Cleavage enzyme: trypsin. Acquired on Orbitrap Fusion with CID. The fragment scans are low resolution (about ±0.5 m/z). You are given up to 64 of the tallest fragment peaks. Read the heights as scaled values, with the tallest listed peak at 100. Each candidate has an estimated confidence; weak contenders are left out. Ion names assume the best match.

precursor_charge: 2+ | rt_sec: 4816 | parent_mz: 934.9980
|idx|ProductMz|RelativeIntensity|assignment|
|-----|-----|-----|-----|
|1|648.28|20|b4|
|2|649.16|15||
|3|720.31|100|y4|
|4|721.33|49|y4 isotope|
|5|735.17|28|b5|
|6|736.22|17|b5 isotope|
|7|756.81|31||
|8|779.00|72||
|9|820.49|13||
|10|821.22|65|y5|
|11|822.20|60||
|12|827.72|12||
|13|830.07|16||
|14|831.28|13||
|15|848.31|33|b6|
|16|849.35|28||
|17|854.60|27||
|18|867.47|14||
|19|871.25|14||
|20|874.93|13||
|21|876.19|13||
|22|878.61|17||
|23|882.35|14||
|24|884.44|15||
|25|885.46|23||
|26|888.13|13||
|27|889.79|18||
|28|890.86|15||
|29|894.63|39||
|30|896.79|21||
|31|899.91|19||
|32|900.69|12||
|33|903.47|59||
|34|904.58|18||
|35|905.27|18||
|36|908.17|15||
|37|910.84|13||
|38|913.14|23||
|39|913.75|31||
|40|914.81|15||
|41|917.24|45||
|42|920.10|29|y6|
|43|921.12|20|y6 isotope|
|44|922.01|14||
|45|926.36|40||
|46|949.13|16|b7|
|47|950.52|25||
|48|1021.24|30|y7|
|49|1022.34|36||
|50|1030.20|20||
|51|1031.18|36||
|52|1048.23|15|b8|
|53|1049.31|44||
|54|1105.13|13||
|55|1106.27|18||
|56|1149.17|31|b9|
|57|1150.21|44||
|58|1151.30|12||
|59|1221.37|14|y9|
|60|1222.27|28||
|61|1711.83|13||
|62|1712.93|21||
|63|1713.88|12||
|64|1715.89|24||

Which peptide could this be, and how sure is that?
(+229.16)-TGMESLTVTPC(+57.02)SK(+229.16)
Est. probability: 99%

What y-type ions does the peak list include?
y4, y5, y6, y7 and y9.

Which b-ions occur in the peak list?
b4, b5, b6, b7, b8 and b9.

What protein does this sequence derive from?
Pre-mRNA-splicing factor ATP-dependent RNA helicase DHX16 (DHX16, O60231), residues 704 to 716.

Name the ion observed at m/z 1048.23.
Ion: b8. m/z: 1048.23. Corresponds to the first 8 residues (TGMESLTV), charge 1+.